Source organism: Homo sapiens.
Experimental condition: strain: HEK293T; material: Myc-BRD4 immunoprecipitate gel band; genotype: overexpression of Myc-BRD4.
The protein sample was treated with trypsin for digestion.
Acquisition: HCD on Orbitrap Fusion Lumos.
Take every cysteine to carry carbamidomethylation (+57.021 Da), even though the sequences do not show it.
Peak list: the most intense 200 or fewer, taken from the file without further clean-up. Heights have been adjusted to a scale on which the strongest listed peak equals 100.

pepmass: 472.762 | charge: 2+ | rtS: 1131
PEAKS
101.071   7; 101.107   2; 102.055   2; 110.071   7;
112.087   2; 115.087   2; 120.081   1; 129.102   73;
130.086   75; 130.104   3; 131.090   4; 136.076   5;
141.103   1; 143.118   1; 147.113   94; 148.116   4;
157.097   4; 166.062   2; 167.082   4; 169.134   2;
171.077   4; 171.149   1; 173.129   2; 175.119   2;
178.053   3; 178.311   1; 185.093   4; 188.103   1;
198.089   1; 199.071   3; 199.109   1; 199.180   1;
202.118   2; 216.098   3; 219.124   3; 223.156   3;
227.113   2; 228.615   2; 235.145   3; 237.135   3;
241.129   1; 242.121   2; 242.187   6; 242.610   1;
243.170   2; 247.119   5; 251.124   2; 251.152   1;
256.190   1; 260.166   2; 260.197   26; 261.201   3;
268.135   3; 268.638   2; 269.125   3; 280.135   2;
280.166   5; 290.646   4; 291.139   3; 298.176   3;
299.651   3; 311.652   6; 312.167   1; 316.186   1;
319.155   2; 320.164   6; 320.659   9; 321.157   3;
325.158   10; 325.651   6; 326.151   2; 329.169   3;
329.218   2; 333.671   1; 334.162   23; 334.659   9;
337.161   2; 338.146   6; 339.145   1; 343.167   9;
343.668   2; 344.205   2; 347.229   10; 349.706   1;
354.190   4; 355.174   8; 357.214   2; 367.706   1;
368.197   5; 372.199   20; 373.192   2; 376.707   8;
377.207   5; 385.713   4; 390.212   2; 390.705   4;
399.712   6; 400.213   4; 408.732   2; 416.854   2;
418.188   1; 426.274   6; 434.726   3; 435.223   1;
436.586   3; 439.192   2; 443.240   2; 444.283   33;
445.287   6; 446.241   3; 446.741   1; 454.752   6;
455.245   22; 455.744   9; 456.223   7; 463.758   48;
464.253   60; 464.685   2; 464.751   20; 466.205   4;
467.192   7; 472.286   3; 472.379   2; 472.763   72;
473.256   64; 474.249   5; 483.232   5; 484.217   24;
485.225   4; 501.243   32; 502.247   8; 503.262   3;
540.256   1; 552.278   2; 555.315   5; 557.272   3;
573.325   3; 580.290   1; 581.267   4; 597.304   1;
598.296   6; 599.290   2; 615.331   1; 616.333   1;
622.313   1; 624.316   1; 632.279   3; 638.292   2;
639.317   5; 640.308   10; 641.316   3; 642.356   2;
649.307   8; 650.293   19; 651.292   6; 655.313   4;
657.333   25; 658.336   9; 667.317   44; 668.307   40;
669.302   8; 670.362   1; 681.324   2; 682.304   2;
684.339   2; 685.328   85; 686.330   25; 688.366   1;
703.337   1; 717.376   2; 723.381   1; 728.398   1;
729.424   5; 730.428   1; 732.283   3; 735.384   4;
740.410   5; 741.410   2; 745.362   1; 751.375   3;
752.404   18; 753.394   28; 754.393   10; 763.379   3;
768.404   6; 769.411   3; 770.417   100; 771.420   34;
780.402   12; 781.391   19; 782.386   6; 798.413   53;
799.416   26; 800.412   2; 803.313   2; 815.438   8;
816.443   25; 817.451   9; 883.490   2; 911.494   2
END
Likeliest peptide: QSREPSLK
Match probability: 99%
Could also be: none close
Mods: none; Formula: C39H69N13O14; Matched intensity: 69%; Bond coverage: 7 of 7; Precursor neutral mass: 943.509 Da; Peptide ends: one end was not made by the enzyme; Order not shown by the fragments: none
Peaks accounted for: {"101.071": "a1", "101.107": "imm K", "102.055": "imm E", "112.087": "imm R-NH3", "129.102": "y1-H2O", "130.086": "y1-NH3", "130.104": "y1-H2O iso1", "131.090": "y1-NH3 iso1", "147.113": "y1", "148.116": "y1 iso1", "157.097": "internal-PS-CO", "167.082": "internal-PS-H2O", "185.093": "internal-PS", "188.103": "a2", "198.089": "b2-H2O", "199.071": "b2-NH3", "216.098": "b2", "242.121": "b4-H2O++", "242.187": "y2-H2O", "242.610": "b4-NH3++", "243.170": "y2-NH3", "251.124": "b4++", "260.197": "y2", "261.201": "y2 iso1", "280.166": "internal-PSL-H2O", "290.646": "b5-H2O++", "291.139": "b5-NH3++", "298.176": "internal-PSL", "299.651": "b5++", "329.218": "y3-H2O", "334.162": "b6-H2O++", "343.167": "b6++", "343.668": "b6++ iso1", "344.205": "a3", "347.229": "y3", "354.190": "b3-H2O", "355.174": "b3-NH3", "372.199": "b3", "390.705": "b7-H2O++", "399.712": "b7++", "400.213": "b7++ iso1", "408.732": "y7++", "426.274": "y4-H2O", "444.283": "y4", "445.287": "y4 iso1", "463.758": "precursor-H2O++", "464.253": "precursor-NH3++", "464.751": "precursor-NH3++ iso1", "472.763": "precursor++", "483.232": "b4-H2O", "484.217": "b4-NH3", "501.243": "b4", "502.247": "b4 iso1", "555.315": "y5-H2O", "573.325": "y5", "580.290": "b5-H2O", "581.267": "b5-NH3", "598.296": "b5", "657.333": "a6", "658.336": "a6 iso1", "667.317": "b6-H2O", "668.307": "b6-NH3", "685.328": "b6", "686.330": "b6 iso1", "729.424": "y6", "730.428": "y6 iso1", "770.417": "a7", "771.420": "a7 iso1", "780.402": "b7-H2O", "781.391": "b7-NH3", "798.413": "b7", "799.416": "b7 iso1", "800.412": "b7 iso2"}